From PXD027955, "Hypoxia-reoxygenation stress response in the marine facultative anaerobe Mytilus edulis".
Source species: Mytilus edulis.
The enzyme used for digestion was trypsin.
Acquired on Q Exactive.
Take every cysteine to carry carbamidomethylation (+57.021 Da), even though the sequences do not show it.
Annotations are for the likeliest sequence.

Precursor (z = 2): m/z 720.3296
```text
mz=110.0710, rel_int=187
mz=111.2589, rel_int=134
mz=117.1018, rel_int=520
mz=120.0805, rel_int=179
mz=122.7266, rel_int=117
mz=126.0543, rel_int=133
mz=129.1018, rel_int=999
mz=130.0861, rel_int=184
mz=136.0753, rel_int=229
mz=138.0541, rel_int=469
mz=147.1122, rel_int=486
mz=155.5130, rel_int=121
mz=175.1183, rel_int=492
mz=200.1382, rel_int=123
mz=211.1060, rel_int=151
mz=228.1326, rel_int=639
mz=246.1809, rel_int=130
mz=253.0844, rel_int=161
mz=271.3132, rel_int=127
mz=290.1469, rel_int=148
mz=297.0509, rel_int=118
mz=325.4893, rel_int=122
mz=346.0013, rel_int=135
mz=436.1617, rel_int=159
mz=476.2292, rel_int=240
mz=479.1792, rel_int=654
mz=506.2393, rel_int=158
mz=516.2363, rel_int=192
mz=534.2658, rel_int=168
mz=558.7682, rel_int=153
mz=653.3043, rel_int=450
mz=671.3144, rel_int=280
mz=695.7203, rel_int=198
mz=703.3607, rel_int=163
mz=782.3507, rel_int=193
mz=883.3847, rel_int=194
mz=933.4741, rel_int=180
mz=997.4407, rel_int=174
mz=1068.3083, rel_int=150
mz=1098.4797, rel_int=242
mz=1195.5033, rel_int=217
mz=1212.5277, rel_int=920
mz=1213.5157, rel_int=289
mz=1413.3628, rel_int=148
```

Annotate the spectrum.
immonium F = 120.0805 | y1-H2O = 129.1018 | y1-NH3 = 130.0861 | y1 = 147.1122 | a2 = 200.1382 | b2-NH3 = 211.1060 | b2 = 228.1326 | internal FCQ = 436.1617 | y4 = 506.2393 | y5 = 653.3043 | y6 = 782.3507 | y7 = 883.3847 | y8 = 997.4407 | y9 = 1098.4797 | y10-NH3 = 1195.5033 | y10 = 1212.5277

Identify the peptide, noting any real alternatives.
VQNTNTEFCQAK
Conf.: firm

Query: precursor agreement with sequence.
Calculated m/z 720.3328 implies an error of -4.5 ppm.